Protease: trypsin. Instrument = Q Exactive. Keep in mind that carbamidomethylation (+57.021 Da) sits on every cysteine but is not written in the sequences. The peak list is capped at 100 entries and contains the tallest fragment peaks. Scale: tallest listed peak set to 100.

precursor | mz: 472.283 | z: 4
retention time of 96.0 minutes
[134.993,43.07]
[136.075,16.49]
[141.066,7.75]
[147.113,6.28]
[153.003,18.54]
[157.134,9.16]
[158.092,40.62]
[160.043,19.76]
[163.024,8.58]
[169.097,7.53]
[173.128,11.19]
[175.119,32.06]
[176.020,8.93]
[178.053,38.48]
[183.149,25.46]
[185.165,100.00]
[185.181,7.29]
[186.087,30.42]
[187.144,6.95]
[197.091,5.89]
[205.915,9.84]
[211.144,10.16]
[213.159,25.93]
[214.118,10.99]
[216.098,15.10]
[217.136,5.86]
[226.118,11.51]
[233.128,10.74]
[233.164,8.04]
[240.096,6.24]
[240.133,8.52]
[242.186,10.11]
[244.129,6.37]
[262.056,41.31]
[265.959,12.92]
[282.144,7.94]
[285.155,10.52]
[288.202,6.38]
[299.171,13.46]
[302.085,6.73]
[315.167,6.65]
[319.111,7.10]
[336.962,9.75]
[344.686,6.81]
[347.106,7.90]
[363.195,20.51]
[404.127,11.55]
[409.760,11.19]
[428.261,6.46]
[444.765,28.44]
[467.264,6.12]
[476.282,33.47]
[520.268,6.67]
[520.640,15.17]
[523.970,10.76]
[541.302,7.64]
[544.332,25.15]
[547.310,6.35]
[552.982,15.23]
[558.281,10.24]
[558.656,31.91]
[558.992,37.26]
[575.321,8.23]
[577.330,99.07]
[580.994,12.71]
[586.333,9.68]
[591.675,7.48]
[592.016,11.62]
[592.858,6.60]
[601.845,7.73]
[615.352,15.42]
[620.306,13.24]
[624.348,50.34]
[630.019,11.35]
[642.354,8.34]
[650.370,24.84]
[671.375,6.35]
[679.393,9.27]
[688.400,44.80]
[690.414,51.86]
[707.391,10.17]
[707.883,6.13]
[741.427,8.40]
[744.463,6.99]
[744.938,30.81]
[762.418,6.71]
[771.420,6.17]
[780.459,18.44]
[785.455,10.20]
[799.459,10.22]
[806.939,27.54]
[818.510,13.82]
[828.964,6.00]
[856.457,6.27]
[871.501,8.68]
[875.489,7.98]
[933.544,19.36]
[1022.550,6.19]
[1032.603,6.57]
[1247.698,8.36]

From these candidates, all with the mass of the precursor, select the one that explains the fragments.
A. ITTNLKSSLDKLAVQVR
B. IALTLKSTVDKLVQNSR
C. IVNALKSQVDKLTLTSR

Choice C, IVNALKSQVDKLTLTSR. Matching the b and y ions to the spectrum gives 2 for A, 2 for B and 19 for C.

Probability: 99%
Assignments:
158.092	y(1)-17
175.119	y(1)
185.165	a(2)
186.087	int. NA
213.159	b(2)
214.118	int. VN
216.098	int. SQ
242.186	int. LK
244.129	int. DK
285.155	int. VNA
299.171	int. NAL
315.167	int. SQV
363.195	y(3)
409.760	y(7)(2+)
467.264	y(8)(2+)
476.282	y(4)
520.640	y(14)(3+)
558.656	y(15)(3+)
558.992	y(15)(3+) iso1
577.330	y(5)
591.675	y(16)(3+)
615.352	y(11)-18(2+)
624.348	y(11)(2+)
679.393	y(12)-18(2+)
688.400	y(12)(2+)
690.414	y(6)
744.938	y(13)(2+)
780.459	y(14)(2+)
818.510	y(7)
828.964	y(15)-17(2+)
933.544	y(8)
1032.603	y(9)
1247.698	y(11)